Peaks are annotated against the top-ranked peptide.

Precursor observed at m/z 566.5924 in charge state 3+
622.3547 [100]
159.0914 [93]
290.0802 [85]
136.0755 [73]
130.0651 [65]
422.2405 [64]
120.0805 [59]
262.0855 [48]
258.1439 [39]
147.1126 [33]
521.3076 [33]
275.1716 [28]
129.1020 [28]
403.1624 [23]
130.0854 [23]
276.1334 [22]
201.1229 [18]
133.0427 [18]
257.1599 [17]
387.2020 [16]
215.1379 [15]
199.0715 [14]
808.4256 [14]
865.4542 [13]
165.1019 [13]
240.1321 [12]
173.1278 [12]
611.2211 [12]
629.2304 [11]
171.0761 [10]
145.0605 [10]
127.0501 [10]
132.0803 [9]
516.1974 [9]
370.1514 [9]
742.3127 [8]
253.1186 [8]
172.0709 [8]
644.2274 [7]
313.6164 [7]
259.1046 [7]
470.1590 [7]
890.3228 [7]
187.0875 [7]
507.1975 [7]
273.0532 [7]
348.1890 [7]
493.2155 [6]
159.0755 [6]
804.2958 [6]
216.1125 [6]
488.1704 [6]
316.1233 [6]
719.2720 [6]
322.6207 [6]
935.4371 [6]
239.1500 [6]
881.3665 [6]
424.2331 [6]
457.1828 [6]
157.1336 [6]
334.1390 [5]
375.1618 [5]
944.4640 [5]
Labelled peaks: imm. F = 120.0805, internal GS-H2O = 127.0501, y1-H2O = 129.1020, y1-NH3 = 130.0854, a1 = 133.0427, internal GS = 145.0605, y1 = 147.1126, imm. W = 159.0914, internal GN = 172.0709, internal TV-CO = 173.1278, internal TV = 201.1229, y2-H2O = 257.1599, y2-NH3 = 258.1439, internal SGN = 259.1046, a2 = 262.0855, y2 = 275.1716, internal FQ = 276.1334, b2 = 290.0802, internal GSGN = 316.1233, internal TVF = 348.1890, internal WTV = 387.2020, b3 = 403.1624, y3 = 422.2405, y4 = 521.3076, y5 = 622.3547, b6-H2O = 644.2274, b7 = 719.2720, y6 = 808.4256, y7 = 865.4542, b9 = 890.3228
First choice: C[+57.0215]EIDGSGNGWTVFQK (99%)
PTMs: carbamidomethylation on C1
Bonds covered: 10 of 14
Protein match: Fibrinogen gamma chain (FGG, P02679)
Residues: 208-222
Species: Homo sapiens
Neutral mass: 1696.755 Da

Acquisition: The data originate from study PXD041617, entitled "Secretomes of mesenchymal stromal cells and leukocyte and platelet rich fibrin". Source species: Homo sapiens. Proteolysis was carried out with trypsin. The fragmentation method was HCD, and the measurements were made on LTQ Orbitrap Elite.